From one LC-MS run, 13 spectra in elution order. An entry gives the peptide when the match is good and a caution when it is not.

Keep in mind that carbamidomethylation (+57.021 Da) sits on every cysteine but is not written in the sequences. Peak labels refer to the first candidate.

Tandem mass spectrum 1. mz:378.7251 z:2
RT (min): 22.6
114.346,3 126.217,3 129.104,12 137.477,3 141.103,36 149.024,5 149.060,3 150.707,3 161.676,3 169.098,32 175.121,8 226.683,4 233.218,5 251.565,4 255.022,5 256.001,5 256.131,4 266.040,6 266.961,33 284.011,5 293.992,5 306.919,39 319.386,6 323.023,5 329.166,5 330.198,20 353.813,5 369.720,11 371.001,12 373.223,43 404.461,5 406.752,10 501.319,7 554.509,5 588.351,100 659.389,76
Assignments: 175.121 (y_1), 373.223 (y_3), 501.319 (y_4), 588.351 (y_5), 659.389 (y_6), 330.198 (y_6++), 169.098 (b_2), 256.131 (b_3), 141.103 (a_2), 369.720 (precursor-H2O++)
Best match: PASKPTR, 98%
Theoretical neutral mass: 755.4290 Da | Share of listed intensity explained: 63% | Taxon: Homo sapiens | Measured neutral mass: 755.436 Da

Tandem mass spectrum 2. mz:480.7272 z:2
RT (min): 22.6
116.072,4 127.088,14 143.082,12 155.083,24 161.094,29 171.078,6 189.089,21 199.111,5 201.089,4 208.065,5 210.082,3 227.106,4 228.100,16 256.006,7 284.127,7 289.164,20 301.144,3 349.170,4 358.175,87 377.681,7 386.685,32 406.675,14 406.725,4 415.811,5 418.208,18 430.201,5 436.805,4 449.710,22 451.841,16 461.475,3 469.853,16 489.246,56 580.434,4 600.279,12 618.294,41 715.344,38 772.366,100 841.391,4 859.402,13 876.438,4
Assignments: 289.164 (y_2), 418.208 (y_3), 489.246 (y_4), 618.294 (y_5), 715.344 (y_6), 358.175 (y_6++), 772.366 (y_7), 386.685 (y_7++), 859.402 (y_8), 430.201 (y_8++), 189.089 (b_2), 600.279 (y_5-H2O), 349.170 (y_6-H2O++), 377.681 (y_7-H2O++), 841.391 (y_8-H2O), 171.078 (b_2-H2O), 228.100 (b_3-H2O), 161.094 (a_2), 127.088 (internal GP-CO), 155.083 (internal GP), 199.111 (internal PE-CO), 201.089 (internal EA), 227.106 (internal PE), 284.127 (internal GPE)
Best match: TSGPEAENR, 99%
Theoretical neutral mass: 959.4308 Da | Share of listed intensity explained: 82% | Taxon: Homo sapiens | Measured neutral mass: 959.440 Da

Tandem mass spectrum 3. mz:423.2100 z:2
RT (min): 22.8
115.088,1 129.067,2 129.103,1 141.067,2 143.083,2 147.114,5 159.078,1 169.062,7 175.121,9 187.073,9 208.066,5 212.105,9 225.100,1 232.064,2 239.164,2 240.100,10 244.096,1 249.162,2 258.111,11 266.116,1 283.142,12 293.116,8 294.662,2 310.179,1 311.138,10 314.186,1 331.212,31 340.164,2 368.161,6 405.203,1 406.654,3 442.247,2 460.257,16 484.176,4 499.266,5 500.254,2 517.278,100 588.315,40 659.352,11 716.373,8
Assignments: 175.121 (y_1), 331.212 (y_3), 460.257 (y_4), 517.278 (y_5), 588.315 (y_6), 294.662 (y_6++), 659.352 (y_7), 716.373 (y_8), 187.073 (b_2), 258.111 (b_3), 314.186 (y_3-NH3), 442.247 (y_4-H2O), 499.266 (y_5-H2O), 500.254 (y_5-NH3), 169.062 (b_2-H2O), 240.100 (b_3-H2O), 311.138 (b_4-H2O), 368.161 (b_5-H2O), 159.078 (a_2), 115.088 (internal AA-CO), 129.067 (internal GA), 143.083 (internal AA), 244.096 (internal GEG)
Best match: EGAAGEGVR, 90%
Theoretical neutral mass: 844.4039 Da | Share of listed intensity explained: 82% | Taxon: Homo sapiens | Measured neutral mass: 844.405 Da

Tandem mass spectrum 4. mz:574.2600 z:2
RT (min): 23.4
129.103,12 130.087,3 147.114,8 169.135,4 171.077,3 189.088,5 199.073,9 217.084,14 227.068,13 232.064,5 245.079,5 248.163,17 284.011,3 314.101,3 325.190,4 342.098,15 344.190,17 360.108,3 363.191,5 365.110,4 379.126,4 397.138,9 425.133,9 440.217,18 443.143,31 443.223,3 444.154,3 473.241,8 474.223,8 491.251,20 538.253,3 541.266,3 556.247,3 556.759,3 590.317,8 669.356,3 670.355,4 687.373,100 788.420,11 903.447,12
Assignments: 147.114 (y_1), 248.163 (y_2), 363.191 (y_3), 491.251 (y_4), 590.317 (y_5), 687.373 (y_6), 344.190 (y_6++), 788.420 (y_7), 903.447 (y_8), 245.079 (b_2), 360.108 (b_3), 129.103 (y_1-H2O), 130.087 (y_1-NH3), 473.241 (y_4-H2O), 474.223 (y_4-NH3), 669.356 (y_6-H2O), 670.355 (y_6-NH3), 443.223 (y_8-H2O++), 227.068 (b_2-H2O), 342.098 (b_3-H2O), 443.143 (b_4-H2O), 217.084 (a_2), 325.190 (internal PVQ), 440.217 (internal PVQD), 541.266 (internal PVQDT)
Best match: EDDTPVQDTK, 90%
Theoretical neutral mass: 1146.5041 Da | Share of listed intensity explained: 83% | Taxon: Homo sapiens | Measured neutral mass: 1146.505 Da

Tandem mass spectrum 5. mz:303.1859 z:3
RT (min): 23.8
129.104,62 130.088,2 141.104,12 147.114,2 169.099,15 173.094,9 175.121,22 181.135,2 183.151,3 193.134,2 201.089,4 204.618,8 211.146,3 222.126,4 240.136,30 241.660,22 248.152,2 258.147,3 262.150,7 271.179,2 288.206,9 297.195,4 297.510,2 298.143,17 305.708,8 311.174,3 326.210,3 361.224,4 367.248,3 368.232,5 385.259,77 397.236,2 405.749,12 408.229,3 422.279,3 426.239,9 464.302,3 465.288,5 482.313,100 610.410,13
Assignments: 175.121 (y_1), 288.206 (y_2), 385.259 (y_3), 193.134 (y_3++), 482.313 (y_4), 241.660 (y_4++), 610.410 (y_5), 305.708 (y_5++), 405.749 (y_7++), 169.099 (b_2), 298.143 (b_3), 426.239 (b_4), 262.150 (b_5++), 271.179 (y_2-NH3), 367.248 (y_3-H2O), 368.232 (y_3-NH3), 464.302 (y_4-H2O), 465.288 (y_4-NH3), 297.195 (y_5-NH3++), 361.224 (y_6-H2O++), 397.236 (y_7-NH3++), 408.229 (b_4-H2O), 204.618 (b_4-H2O++), 141.104 (a_2), 297.510 (precursor-NH3+++), 173.094 (internal AE-CO), 183.151 (internal PL-CO), 201.089 (internal AE), 211.146 (internal PL), 240.136 (internal EK-H2O), 258.147 (internal EK)
Best match: PAEKPPLR, 99%
Theoretical neutral mass: 906.5287 Da | Share of listed intensity explained: 84% | Taxon: Homo sapiens | Measured neutral mass: 906.536 Da

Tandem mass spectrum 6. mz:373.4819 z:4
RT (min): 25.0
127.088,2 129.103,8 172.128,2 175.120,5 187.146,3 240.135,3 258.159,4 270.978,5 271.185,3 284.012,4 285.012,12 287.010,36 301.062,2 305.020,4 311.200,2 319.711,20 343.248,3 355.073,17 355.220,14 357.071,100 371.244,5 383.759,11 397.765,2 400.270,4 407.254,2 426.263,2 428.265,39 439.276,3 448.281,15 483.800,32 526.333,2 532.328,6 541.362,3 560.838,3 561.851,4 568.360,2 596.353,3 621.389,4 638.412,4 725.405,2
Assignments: 175.120 (y_1), 541.362 (y_4), 271.185 (y_4++), 638.412 (y_5), 319.711 (y_5++), 383.759 (y_6++), 448.281 (y_7++), 483.800 (y_8++), 532.328 (y_9++), 355.220 (y_9+++), 560.838 (y_10++), 258.159 (b_2), 371.244 (b_3), 428.265 (b_4), 596.353 (b_6), 725.405 (b_7), 621.389 (y_5-NH3), 311.200 (y_5-NH3++), 439.276 (y_7-H2O++), 343.248 (a_3), 400.270 (a_4), 568.360 (a_6)
Best match: RTLGPAEKPPLRR, 99%
Theoretical neutral mass: 1489.8841 Da | Share of listed intensity explained: 47% | Taxon: Homo sapiens | Measured neutral mass: 1489.898 Da

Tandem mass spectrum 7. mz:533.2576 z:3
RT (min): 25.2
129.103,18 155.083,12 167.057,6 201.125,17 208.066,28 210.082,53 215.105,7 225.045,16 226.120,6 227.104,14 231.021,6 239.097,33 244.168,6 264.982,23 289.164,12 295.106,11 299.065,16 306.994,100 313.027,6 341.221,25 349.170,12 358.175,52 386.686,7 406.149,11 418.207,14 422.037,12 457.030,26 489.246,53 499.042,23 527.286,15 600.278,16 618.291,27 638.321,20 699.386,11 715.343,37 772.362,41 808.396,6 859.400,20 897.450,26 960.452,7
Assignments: 289.164 (y_2), 418.207 (y_3), 489.246 (y_4), 618.291 (y_5), 715.343 (y_6), 358.175 (y_6++), 772.362 (y_7), 386.686 (y_7++), 859.400 (y_8), 960.452 (y_9), 638.321 (b_6), 600.278 (y_5-H2O), 349.170 (y_6-H2O++), 808.396 (b_8-H2O)
Best match: VPESPQTSGPEAENR, 99%
Theoretical neutral mass: 1596.7380 Da | Share of listed intensity explained: 38% | Taxon: Homo sapiens | Measured neutral mass: 1596.751 Da

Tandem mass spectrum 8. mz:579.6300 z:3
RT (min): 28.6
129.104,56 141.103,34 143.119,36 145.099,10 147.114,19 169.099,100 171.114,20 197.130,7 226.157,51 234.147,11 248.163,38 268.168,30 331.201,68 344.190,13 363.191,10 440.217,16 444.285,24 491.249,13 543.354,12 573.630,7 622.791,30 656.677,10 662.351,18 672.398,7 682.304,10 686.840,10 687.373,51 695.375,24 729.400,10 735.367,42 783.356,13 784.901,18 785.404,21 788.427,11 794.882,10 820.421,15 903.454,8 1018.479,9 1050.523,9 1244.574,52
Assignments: 147.114 (y_1), 248.163 (y_2), 363.191 (y_3), 491.249 (y_4), 687.373 (y_6), 344.190 (y_6++), 788.427 (y_7), 903.454 (y_8), 1018.479 (y_9), 1244.574 (y_11), 622.791 (y_11++), 686.840 (y_12++), 735.367 (y_13++), 784.901 (y_14++), 820.421 (y_15++), 169.099 (b_2), 268.168 (b_3), 1050.523 (b_10), 129.104 (y_1-H2O), 141.103 (a_2), 573.630 (precursor-H2O+++), 143.119 (internal AV-CO), 171.114 (internal AV), 197.130 (internal VP), 226.157 (internal PK), 440.217 (internal PVQD), 785.404 (y_14++ M+1)
Best match: PAVPKPEDDTPVQDTK, 99%
Theoretical neutral mass: 1735.8628 Da | Share of listed intensity explained: 76% | Taxon: Homo sapiens | Measured neutral mass: 1735.868 Da

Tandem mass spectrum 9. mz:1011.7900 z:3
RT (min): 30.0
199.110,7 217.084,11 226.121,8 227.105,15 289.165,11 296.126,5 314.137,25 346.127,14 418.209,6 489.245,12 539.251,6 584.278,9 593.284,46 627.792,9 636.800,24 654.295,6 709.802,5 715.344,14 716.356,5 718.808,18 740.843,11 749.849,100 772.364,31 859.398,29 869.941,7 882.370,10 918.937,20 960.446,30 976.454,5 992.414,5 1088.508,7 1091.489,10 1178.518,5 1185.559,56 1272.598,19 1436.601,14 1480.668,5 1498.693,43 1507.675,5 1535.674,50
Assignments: 289.165 (y_2), 418.209 (y_3), 489.245 (y_4), 715.344 (y_6), 772.364 (y_7), 859.398 (y_8), 960.446 (y_9), 1088.508 (y_10), 1185.559 (y_11), 593.284 (y_11++), 1272.598 (y_12), 636.800 (y_12++), 1498.693 (y_14), 749.849 (y_14++), 217.084 (b_2), 346.127 (b_3), 882.370 (b_8), 1178.518 (b_11), 1436.601 (b_13), 718.808 (b_13++), 1535.674 (b_14), 584.278 (y_11-H2O++), 627.792 (y_12-H2O++), 1480.668 (y_14-H2O), 740.843 (y_14-H2O++), 709.802 (b_13-H2O++), 1507.675 (a_14), 199.110 (internal PE-CO), 226.121 (internal PQ), 227.105 (internal PE), 296.126 (internal PES-H2O), 314.137 (internal PES), 539.251 (internal PESPQ)
Best match: SEEVDGQHPAQEEVPESPQTSGPEAENR, 99%
Theoretical neutral mass: 3032.3231 Da | Share of listed intensity explained: 92% | Taxon: Homo sapiens | Measured neutral mass: 3032.348 Da

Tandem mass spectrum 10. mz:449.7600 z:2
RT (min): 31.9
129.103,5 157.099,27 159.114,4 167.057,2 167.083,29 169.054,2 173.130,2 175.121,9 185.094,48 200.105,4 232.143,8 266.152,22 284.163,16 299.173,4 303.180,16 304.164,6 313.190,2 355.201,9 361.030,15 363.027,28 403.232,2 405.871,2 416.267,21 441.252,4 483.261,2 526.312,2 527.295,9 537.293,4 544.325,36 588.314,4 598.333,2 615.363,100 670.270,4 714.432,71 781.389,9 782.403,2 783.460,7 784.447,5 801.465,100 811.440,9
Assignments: 175.121 (y_1), 232.143 (y_2), 303.180 (y_3), 416.267 (y_4), 544.325 (y_5), 615.363 (y_6), 714.432 (y_7), 801.465 (y_8), 185.094 (b_2), 284.163 (b_3), 355.201 (b_4), 483.261 (b_5), 527.295 (y_5-NH3), 598.333 (y_6-NH3), 783.460 (y_8-H2O), 167.083 (b_2-H2O), 266.152 (b_3-H2O), 157.099 (a_2), 441.252 (precursor-NH3++), 200.105 (internal AQ), 299.173 (internal VAQ), 313.190 (internal AQL)
Best match: PSVAQLAGR, 90%
Theoretical neutral mass: 897.5032 Da | Share of listed intensity explained: 84% | Taxon: Homo sapiens | Measured neutral mass: 897.505 Da

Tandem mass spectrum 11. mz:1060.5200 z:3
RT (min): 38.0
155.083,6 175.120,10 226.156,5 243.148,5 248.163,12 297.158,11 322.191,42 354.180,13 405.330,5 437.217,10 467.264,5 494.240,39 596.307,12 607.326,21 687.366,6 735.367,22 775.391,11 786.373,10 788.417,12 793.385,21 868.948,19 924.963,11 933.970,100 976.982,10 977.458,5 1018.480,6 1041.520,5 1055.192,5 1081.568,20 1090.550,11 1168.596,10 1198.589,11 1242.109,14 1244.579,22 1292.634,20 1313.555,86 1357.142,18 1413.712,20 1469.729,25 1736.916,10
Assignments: 248.163 (y_2), 687.366 (y_6), 788.417 (y_7), 1018.480 (y_9), 1244.579 (y_11), 1469.729 (y_13), 735.367 (y_13++), 868.948 (y_16++), 976.982 (y_18++), 1090.550 (y_20++), 1198.589 (y_22++), 1242.109 (y_23++), 1292.634 (y_24++), 1357.142 (y_25++), 1413.712 (y_26++), 1041.520 (y_29+++), 155.083 (b_2), 354.180 (b_4), 467.264 (b_5), 596.307 (b_6), 924.963 (y_17-NH3++), 297.158 (internal PAQ)
Best match: GPAQLETSSEVQSEPAVPKPEDDTPVQDTK, 99%
Theoretical neutral mass: 3178.5154 Da | Share of listed intensity explained: 41% | Taxon: Homo sapiens | Measured neutral mass: 3178.538 Da

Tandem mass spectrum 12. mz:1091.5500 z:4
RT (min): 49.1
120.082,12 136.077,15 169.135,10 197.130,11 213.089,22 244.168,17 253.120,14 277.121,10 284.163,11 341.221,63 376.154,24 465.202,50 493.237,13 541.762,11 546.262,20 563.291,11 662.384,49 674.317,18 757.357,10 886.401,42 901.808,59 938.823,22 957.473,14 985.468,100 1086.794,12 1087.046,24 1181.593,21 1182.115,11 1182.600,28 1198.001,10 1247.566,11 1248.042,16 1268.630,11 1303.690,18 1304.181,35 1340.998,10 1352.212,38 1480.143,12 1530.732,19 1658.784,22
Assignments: 757.357 (b_7), 886.401 (b_8), 985.468 (b_9), 493.237 (b_9++), 541.762 (b_10++), 1181.593 (b_11), 1268.630 (b_12), 1530.732 (b_14), 1658.784 (b_15), 957.473 (a_9), 284.163 (internal PVS), 546.262 (internal PVSFD), 674.317 (internal PVSFDQ), 120.082 (immonium F), 136.077 (immonium Y), 1182.600 (b_11 M+1)
Best match: SRPSEAEEVPVSFDQPPEGSHLPCYNKVRTRGSIKRRP, 60%
Measured neutral mass: 4362.171 Da

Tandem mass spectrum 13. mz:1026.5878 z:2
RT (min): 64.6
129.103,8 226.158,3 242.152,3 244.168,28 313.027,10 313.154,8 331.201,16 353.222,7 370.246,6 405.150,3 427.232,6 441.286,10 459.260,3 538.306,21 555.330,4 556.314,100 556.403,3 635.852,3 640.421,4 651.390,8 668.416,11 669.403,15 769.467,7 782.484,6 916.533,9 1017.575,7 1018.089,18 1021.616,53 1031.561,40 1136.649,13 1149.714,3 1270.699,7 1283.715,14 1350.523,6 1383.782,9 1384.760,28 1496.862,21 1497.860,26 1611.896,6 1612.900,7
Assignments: 244.168 (y_2), 331.201 (y_3), 459.260 (y_5), 556.314 (y_6), 669.403 (y_7), 782.484 (y_8), 1021.616 (y_11), 1136.649 (y_12), 1283.715 (y_13), 1384.760 (y_14), 1497.860 (y_15), 1611.896 (y_16), 370.246 (b_3), 441.286 (b_4), 555.330 (b_5), 668.416 (b_6), 769.467 (b_7), 916.533 (b_8), 1031.561 (b_9), 1270.699 (b_12), 635.852 (b_12++), 1383.782 (b_13), 1496.862 (b_14), 129.103 (y_1-H2O), 226.158 (y_2-H2O), 353.222 (b_3-NH3), 538.306 (b_5-NH3), 651.390 (b_6-NH3), 640.421 (a_6), 1017.575 (precursor-H2O++), 242.152 (internal LQ), 313.154 (internal PGAS), 427.232 (internal LQAN), 1612.900 (y_16 M+1)
Best match: KLQANLTFDPAALLPGASPK, 99%
Theoretical neutral mass: 2051.1415 Da | Share of listed intensity explained: 92% | Taxon: Homo sapiens | Measured neutral mass: 2051.161 Da

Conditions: Source organism: Homo sapiens. MS2 fragmentation method: HCD.